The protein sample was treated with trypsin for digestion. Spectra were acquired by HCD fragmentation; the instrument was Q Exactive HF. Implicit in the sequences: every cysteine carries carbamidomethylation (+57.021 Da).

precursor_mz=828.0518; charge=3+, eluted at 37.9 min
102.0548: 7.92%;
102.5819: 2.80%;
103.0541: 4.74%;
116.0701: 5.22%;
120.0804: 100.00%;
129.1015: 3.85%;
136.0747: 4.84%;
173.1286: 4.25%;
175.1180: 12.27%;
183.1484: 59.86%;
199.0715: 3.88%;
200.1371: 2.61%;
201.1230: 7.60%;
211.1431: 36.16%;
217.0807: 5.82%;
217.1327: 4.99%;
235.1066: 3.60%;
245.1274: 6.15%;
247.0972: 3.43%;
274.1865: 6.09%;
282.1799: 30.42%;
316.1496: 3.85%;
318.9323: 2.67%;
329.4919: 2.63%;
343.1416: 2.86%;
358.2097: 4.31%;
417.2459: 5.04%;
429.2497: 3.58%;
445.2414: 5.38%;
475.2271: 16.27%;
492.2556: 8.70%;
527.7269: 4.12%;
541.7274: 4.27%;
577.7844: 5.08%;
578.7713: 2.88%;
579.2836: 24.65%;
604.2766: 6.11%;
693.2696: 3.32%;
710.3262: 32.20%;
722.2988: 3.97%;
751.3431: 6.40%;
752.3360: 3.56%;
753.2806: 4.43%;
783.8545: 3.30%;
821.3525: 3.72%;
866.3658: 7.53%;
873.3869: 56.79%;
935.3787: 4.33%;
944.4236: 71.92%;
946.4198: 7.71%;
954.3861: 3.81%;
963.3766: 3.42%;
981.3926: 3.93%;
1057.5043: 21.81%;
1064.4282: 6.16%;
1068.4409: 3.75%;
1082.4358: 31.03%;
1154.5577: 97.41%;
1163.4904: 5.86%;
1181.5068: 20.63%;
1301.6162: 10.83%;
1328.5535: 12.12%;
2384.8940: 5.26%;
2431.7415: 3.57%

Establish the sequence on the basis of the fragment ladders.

The 3+ precursor at m/z 828.0518 corresponds to a neutral mass of 2481.134 Da.

y ladder, starting at 19.018 for water plus a proton, read from the C-terminus:
y1 175.1180: +156.1002 = R
y2 274.1865: +99.0685 = V
y ion 492.2556: +218.0691 = maybe A + M(+15.99), or M + S; order not shown
y ion 579.2836: +87.0280 = S
y ion 710.3262: +131.0426 = M
y ion 873.3869: +163.0607 = Y
y ion 944.4236: +71.0367 = A
y ion 1057.5043: +113.0807 = L/I
y ion 1154.5577: +97.0534 = P
y ion 1301.6162: +147.0585 = F
Step from the last y ion to MH+: 1180.52 = a stretch of undetermined residues

The b series is read from the N-terminus and starts from a proton (1.007):
b2 201.1230: +200.1157 = maybe L/I + S, or T + V; order not shown
b ion 604.2766: +403.1536 = a stretch of undetermined residues
b ion 751.3431: +147.0665 = F
b ion 866.3658: +115.0227 = D
b ion 1082.4358: +216.0700 = maybe D + T, or E + S; order not shown
b ion 1181.5068: +99.0710 = V

Combined: <gap 200.1157><gap 403.1536>FD<gap 216.0700>VFPLAYMS<gap 218.0691>VR. These steps give only the mass of each gap. Mass does not tell L from I, so L stands for either.

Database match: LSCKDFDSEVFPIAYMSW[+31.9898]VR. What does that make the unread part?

The gap of 200.1157 is LS, calculated 200.116.
The gap of 403.1536 is C[+57.0215]KD, calculated 403.153.
The gap of 216.0700 is SE, calculated 216.075.
The gap of 218.0691 is W[+31.9898], calculated 218.069.
Its calculated mass is 2481.134 Da, and the precursor gives 2481.134.

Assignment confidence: 90%
Explained peaks: imm E (102.0548) | imm F (120.0804) | imm Y (136.0747) | a(2) (173.1286) | y(1) (175.1180) | internal PI-CO (183.1484) | internal SE-H2O (199.0715) | b(2) (201.1230) | internal PI (211.1431) | internal SE (217.0807) | internal AY (235.1066) | b(4)++ (245.1274) | y(2) (274.1865) | internal PIA (282.1799) | internal SEV (316.1496) | b(3)-H2O (343.1416) | internal FPI (358.2097) | internal FPIA (429.2497) | internal PIAY (445.2414) | y(3)-NH3 (475.2271) | y(3) (492.2556) | b(9)++ (541.7274) | y(9)++ (577.7844) | y(4) (579.2836) | b(5) (604.2766) | y(5) (710.3262) | b(6) (751.3431) | b(7) (866.3658) | y(6) (873.3869) | b(8)-H2O (935.3787) | y(7) (944.4236) | y(8) (1057.5043) | b(9)-H2O (1064.4282) | b(9) (1082.4358) | y(9) (1154.5577) | b(10)-H2O (1163.4904) | b(10) (1181.5068) | y(10) (1301.6162) | b(11) (1328.5535)